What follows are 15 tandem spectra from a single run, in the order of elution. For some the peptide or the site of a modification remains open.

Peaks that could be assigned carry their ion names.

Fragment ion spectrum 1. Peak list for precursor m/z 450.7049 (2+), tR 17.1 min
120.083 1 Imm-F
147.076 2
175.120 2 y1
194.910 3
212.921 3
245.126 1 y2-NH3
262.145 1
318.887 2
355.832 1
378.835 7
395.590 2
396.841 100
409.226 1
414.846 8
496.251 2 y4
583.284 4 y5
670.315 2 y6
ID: [Acetyl]-TSSSSFSR (90%)
Precursor error: -3.6 ppm
Cleavages seen: 4 of 7
Organism: Corynebacterium glutamicum

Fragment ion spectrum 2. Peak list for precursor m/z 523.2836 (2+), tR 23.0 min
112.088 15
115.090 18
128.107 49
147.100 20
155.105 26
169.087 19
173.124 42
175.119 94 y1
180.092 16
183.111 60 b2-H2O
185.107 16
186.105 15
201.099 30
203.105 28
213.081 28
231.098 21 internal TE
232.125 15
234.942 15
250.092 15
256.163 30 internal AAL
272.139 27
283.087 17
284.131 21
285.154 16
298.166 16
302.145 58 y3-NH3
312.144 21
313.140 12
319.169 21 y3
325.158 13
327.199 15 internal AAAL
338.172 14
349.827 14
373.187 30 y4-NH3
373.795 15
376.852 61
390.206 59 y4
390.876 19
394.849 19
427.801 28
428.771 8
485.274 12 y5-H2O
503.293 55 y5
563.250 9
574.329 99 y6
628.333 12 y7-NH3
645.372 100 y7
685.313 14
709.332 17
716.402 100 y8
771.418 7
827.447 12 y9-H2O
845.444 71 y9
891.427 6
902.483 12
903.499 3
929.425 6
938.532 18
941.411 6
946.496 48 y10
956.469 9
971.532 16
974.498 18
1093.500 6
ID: VTEAAALASGR (99%)
Precursor error: -3.6 ppm
Cleavages seen: 9 of 10
Organism: Corynebacterium glutamicum

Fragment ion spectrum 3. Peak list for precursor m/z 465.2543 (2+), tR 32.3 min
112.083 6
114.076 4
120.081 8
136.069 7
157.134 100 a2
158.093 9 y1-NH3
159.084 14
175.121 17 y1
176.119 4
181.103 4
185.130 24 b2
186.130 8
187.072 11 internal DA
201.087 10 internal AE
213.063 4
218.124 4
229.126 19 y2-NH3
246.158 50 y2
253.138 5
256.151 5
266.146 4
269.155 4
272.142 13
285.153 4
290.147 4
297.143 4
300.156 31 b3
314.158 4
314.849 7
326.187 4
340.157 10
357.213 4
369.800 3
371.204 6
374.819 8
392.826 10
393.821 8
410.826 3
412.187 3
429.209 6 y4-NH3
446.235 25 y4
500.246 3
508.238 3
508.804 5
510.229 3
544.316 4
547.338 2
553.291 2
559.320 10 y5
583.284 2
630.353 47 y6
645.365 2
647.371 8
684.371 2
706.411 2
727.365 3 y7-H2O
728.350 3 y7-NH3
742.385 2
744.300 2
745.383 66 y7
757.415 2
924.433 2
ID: AIDALAEAR (99%)
Precursor error: -4.0 ppm
Cleavages seen: 6 of 8
Organism: Corynebacterium glutamicum

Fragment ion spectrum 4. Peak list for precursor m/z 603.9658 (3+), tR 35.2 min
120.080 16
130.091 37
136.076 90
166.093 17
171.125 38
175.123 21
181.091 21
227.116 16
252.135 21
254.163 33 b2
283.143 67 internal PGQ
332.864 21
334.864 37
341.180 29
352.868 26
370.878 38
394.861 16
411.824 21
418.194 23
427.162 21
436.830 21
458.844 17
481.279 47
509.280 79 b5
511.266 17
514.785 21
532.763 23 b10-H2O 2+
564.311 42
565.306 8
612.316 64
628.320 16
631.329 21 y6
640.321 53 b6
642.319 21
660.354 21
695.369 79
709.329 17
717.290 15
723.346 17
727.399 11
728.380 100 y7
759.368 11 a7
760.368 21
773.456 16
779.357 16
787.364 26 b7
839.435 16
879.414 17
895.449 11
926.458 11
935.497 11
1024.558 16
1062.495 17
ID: RPSPAMM[Oxidation]PPTPGQMPAK (90%)
Precursor error: +1.1 ppm
Cleavages seen: 6 of 16
Organism: Corynebacterium glutamicum

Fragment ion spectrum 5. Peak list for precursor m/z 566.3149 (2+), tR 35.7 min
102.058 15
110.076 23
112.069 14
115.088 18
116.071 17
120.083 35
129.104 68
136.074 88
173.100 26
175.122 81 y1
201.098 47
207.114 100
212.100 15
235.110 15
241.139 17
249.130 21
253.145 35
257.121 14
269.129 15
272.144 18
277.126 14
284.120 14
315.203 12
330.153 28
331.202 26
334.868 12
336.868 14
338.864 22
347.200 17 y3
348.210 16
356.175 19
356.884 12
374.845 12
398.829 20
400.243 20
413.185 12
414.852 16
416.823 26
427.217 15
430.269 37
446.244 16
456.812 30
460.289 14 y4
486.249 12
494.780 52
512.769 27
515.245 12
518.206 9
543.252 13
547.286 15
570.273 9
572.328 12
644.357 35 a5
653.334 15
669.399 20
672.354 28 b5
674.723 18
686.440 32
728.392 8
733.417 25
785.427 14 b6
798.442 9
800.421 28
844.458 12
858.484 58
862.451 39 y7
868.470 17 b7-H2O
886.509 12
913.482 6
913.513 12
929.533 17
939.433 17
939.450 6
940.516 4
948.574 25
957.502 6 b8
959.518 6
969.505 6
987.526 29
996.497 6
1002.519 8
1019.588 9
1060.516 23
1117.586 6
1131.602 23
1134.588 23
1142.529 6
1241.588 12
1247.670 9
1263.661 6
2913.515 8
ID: LRESWITAR (90%)
Precursor error: -3.9 ppm
Cleavages seen: 4 of 8
Organism: Corynebacterium glutamicum

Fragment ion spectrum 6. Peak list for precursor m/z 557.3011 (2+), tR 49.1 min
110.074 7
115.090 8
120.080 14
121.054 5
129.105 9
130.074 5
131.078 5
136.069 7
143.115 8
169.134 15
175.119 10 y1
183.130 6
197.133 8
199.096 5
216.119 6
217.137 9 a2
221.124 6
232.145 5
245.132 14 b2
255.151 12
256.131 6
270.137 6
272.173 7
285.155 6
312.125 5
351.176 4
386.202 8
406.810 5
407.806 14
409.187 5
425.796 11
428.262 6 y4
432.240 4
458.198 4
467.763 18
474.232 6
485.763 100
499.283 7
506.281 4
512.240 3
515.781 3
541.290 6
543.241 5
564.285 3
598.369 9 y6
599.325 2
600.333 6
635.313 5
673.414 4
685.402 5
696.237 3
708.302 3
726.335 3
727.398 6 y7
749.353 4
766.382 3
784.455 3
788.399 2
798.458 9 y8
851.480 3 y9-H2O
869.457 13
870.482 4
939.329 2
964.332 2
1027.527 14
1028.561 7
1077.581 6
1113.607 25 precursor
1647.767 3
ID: LMAAEGLPVGR (90%)
Precursor error: -12.2 ppm
Cleavages seen: 6 of 10
Organism: Corynebacterium glutamicum

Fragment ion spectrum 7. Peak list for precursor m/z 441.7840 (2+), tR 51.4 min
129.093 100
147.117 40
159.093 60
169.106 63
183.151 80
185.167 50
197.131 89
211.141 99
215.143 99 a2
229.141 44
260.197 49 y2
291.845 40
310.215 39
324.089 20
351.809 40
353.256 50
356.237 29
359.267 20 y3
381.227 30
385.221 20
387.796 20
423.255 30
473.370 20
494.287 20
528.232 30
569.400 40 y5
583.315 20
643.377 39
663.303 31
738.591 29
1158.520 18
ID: EIAPIVIK (90%)
Precursor error: -5.8 ppm
Cleavages seen: 3 of 7
Organism: Corynebacterium glutamicum

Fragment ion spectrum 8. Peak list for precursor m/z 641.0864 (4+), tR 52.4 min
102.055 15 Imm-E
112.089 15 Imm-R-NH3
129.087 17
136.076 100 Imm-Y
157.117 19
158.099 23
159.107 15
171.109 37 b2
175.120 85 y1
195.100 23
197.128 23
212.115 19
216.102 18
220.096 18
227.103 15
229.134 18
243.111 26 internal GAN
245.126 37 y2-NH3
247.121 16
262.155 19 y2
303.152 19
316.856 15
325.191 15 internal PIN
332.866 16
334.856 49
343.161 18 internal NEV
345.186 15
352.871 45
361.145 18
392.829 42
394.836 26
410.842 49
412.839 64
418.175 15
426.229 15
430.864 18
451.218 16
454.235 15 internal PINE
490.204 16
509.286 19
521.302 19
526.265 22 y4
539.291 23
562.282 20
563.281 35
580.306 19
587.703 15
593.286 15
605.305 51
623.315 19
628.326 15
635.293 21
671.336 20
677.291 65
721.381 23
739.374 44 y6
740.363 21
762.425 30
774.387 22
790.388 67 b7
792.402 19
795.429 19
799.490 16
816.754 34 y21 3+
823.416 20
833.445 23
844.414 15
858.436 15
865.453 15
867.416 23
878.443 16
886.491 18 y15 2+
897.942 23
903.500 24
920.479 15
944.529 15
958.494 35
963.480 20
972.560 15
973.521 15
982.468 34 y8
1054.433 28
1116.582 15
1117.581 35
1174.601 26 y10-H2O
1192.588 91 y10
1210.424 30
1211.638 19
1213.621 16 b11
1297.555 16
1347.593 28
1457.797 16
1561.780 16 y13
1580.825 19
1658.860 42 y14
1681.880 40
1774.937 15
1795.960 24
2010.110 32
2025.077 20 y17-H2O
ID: IGANYRDLPVNRPINEVNTYSR (99%)
Precursor error: +0.7 ppm
Cleavages seen: 12 of 21
Organism: Corynebacterium glutamicum

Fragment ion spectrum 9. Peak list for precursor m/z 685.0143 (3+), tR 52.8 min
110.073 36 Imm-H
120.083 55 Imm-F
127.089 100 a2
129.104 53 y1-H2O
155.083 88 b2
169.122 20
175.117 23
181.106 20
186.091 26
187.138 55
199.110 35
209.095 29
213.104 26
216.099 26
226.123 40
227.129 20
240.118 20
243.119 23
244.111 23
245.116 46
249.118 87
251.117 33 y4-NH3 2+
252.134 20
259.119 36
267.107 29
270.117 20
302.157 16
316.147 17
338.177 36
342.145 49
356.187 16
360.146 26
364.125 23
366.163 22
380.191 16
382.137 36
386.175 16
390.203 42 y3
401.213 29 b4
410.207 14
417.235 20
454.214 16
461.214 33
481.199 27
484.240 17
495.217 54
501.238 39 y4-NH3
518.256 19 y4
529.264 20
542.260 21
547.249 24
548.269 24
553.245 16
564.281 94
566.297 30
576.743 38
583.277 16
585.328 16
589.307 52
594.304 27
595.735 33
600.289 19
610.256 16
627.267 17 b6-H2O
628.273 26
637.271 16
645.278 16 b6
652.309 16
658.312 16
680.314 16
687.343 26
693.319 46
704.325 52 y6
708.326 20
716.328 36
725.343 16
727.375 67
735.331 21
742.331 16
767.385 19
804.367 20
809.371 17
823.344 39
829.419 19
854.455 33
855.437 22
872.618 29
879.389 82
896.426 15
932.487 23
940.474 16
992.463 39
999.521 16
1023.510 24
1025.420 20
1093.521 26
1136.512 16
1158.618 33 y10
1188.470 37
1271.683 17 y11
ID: GPFVDEHLLNKVDAQNEK (90%)
Precursor error: -3.2 ppm
Cleavages seen: 8 of 17
Organism: Corynebacterium glutamicum
Likely also present: EFTLGEEPERY/2 at m/z 685.31, with 548.27 [b5], 564.28 [y4], 693.32 [y5], 879.39 [y7], 1093.52 [y9]

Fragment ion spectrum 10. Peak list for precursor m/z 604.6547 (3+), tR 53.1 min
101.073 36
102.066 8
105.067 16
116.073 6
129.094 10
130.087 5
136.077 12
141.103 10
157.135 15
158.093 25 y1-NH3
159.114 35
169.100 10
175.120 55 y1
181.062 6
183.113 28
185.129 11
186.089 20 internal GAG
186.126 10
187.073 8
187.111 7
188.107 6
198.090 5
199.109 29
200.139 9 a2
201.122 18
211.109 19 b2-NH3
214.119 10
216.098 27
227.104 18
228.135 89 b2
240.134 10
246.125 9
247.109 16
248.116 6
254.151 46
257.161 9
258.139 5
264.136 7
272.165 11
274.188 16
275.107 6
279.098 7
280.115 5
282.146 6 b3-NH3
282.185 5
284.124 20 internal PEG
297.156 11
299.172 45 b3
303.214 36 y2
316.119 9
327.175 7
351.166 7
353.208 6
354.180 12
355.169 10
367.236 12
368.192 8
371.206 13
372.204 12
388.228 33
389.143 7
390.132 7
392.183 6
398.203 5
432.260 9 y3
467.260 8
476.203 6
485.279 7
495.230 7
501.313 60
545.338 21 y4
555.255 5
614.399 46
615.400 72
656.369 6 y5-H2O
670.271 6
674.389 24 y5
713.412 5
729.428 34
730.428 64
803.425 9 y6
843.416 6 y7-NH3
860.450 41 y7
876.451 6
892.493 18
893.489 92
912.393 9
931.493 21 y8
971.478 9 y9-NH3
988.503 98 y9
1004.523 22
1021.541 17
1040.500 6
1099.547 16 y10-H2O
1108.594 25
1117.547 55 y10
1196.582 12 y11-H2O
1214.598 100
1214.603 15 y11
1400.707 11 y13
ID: INAISVPEGAGEELEKR (99%)
Precursor error: -0.1 ppm
Cleavages seen: 14 of 16
Organism: Corynebacterium glutamicum
Likely also present: VSQYDIINVR/2 at m/z 603.83, with 274.19 [y2], 501.31 [y4], 614.40 [y5], 729.43 [y6], 892.49 [y7]

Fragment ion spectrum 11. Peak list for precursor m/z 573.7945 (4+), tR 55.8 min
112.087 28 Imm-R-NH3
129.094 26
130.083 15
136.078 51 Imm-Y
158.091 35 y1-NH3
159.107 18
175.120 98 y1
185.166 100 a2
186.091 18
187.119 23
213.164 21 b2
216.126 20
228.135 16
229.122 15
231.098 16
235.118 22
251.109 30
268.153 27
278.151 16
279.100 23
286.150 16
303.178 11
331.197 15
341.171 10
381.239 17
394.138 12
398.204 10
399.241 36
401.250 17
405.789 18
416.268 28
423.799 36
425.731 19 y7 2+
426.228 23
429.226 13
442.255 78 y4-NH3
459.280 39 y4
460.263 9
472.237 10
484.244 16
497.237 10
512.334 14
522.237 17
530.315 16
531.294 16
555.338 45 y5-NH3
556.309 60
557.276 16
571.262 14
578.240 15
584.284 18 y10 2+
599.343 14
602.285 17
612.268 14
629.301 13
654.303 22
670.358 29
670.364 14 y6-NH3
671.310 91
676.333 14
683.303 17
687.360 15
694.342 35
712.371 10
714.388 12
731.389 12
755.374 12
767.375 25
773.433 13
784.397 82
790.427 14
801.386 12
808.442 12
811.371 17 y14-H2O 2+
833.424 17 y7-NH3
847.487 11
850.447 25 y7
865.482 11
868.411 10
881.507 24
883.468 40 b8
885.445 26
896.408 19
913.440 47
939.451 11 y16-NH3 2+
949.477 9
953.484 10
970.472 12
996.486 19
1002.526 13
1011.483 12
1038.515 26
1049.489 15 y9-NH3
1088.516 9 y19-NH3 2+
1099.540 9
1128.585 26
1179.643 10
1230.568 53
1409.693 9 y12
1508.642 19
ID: VLNAVRDDIETTDYDLGARR (90%)
Precursor error: -0.7 ppm
Cleavages seen: 6 of 19
Organism: Corynebacterium glutamicum

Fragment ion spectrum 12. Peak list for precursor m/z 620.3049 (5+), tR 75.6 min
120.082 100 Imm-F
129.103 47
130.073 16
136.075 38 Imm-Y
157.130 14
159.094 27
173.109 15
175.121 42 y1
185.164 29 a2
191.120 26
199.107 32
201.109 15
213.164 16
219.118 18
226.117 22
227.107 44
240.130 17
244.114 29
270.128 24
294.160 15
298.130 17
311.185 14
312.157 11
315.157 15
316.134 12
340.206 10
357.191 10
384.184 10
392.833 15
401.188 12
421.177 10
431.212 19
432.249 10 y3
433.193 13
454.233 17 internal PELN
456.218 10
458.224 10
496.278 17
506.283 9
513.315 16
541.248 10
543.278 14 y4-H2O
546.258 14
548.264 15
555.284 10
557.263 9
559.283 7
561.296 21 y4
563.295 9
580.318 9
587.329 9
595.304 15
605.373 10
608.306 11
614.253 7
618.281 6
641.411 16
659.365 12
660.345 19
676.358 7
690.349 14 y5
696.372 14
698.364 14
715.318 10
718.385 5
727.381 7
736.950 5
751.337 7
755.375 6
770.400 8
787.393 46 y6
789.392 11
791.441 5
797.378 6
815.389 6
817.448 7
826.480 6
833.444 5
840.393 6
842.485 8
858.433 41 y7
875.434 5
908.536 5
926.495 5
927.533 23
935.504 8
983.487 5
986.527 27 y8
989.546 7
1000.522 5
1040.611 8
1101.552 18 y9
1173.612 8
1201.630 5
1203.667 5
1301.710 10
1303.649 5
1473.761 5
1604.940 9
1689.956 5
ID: VLADTYPELNEAFAFDSIDKAPEEKER (90%)
Precursor error: -1.5 ppm
Cleavages seen: 8 of 26
Organism: Corynebacterium glutamicum

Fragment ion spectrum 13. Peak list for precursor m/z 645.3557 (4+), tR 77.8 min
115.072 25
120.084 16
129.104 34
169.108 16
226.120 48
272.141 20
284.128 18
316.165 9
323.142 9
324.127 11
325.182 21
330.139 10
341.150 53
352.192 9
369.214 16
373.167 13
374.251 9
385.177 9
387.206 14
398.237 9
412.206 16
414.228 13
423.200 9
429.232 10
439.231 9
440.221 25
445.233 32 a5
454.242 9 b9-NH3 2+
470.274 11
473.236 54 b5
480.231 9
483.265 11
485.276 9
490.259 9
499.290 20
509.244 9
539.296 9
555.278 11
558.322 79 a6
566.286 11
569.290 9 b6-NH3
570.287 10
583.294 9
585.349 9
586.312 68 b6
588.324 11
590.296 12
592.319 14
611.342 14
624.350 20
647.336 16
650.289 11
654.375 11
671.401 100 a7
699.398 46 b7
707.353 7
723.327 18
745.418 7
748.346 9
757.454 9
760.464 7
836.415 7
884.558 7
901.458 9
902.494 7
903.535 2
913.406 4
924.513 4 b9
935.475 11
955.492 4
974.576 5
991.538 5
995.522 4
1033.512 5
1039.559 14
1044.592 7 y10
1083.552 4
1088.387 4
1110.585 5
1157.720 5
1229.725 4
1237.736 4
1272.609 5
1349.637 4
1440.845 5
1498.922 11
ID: RGGMAILPQDVPADIAAETIANVKK (60%)

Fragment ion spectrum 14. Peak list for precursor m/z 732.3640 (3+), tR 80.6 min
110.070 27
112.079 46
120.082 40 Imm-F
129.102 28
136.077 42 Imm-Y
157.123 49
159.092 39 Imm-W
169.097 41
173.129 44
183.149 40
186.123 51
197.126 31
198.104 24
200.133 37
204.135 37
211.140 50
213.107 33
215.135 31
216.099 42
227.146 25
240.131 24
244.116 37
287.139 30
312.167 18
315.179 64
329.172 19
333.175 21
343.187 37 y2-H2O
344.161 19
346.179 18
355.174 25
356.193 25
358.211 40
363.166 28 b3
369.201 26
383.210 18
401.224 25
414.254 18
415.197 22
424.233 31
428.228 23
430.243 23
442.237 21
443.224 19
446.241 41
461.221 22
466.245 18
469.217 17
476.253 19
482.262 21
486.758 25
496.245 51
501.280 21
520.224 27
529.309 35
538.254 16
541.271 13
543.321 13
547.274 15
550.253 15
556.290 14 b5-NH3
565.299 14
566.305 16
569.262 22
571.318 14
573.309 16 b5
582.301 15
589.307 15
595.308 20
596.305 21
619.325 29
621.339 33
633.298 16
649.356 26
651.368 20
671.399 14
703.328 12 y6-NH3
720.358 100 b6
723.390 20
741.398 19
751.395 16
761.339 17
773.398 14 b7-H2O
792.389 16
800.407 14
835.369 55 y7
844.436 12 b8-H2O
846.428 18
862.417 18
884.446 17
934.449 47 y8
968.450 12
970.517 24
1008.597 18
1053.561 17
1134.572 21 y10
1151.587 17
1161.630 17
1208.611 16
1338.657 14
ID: QYAPLFAAAGATVVDNSSAWR (90%)
Precursor error: -4.8 ppm
Cleavages seen: 6 of 20
Organism: Corynebacterium glutamicum

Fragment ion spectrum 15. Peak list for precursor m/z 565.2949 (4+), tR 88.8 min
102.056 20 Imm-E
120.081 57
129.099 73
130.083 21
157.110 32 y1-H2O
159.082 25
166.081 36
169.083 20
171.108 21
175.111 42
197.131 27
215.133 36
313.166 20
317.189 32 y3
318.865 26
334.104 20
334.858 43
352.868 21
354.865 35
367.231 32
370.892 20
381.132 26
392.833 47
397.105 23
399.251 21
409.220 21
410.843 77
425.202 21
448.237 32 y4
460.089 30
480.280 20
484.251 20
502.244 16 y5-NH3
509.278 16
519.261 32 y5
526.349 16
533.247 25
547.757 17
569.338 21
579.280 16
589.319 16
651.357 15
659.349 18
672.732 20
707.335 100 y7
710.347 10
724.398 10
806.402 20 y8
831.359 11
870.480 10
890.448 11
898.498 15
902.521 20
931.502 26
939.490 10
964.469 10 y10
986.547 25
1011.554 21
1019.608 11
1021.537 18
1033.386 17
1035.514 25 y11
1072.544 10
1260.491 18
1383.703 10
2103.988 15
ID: GVEITTGPLGQGLASAVGMAMAAR (90%)
Precursor error: -2.4 ppm
Cleavages seen: 7 of 23
Organism: Corynebacterium glutamicum

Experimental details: Species: Corynebacterium glutamicum ATCC 13032. Sample details: strain: ATCC 13032; genotype: wild type; material: cells; medium: glucose minimal medium; time: late exponential phase; treatment: regular iron; dose: 36 µM iron. enzyme=trypsin. The experiment used TripleTOF 6600 as its mass spectrometer.